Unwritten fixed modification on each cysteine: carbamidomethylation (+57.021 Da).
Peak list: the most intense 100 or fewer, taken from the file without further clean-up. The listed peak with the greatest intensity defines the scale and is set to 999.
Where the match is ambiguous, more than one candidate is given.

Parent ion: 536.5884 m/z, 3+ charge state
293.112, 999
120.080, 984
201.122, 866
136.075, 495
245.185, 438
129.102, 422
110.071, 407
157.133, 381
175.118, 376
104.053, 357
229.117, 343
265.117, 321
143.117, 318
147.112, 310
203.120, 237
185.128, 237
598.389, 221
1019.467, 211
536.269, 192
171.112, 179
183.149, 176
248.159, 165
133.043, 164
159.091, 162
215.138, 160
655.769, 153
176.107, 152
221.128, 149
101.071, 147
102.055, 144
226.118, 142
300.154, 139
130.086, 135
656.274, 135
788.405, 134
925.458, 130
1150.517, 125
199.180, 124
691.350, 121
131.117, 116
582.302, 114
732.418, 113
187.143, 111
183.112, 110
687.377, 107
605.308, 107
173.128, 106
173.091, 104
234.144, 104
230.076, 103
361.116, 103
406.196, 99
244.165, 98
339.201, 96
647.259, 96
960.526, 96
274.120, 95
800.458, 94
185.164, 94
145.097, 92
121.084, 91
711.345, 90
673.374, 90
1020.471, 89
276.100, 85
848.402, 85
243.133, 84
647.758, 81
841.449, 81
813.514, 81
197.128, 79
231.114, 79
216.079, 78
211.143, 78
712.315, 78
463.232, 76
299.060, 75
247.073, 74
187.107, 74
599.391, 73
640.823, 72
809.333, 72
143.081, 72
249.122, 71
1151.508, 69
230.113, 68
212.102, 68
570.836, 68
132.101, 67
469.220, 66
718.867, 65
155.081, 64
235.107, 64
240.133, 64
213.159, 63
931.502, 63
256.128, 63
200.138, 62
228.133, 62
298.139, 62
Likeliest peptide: LALCMGNHELYMR
P(correct): 0.98
PTMs: only the fixed ones | Theoretical neutral mass: 1606.7418 Da | Error: +1.0 ppm | Matched intensity: 25% | Bonds covered: 9 of 12 | From protein: Radixin-like (LOC116303168, A0A6P8IQI0) | Residues: 277-289 | Specificity: one end was not made by the enzyme
Fragment annotation: Y immonium (136.08), H immonium (110.07), a2 (157.13), y1 (175.12), M immonium (104.05), b2 (185.13), y8 (1019.47), C(cam) immonium (133.04), y10(2+) (655.77), E immonium (102.06), y10(2+) M+1 (656.27), y9 (1150.52), y4 (582.30), internal ELY (406.20), y10-NH3(2+) (647.26), y5 (711.35), y8 M+1 (1020.47), y6 (848.40), y10-NH3(2+) M+1 (647.76), y11(2+) (712.32), y3 (469.22)

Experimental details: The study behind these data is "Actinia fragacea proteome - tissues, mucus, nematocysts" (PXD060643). This sample is of Actinia fragacea origin. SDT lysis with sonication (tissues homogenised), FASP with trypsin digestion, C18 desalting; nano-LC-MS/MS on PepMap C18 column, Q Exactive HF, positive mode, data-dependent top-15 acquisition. Experimental condition: extract: SDT buffer protein extract, trypsin digest. Peptides were produced with trypsin as the protease. These spectra were measured on Q Exactive HF.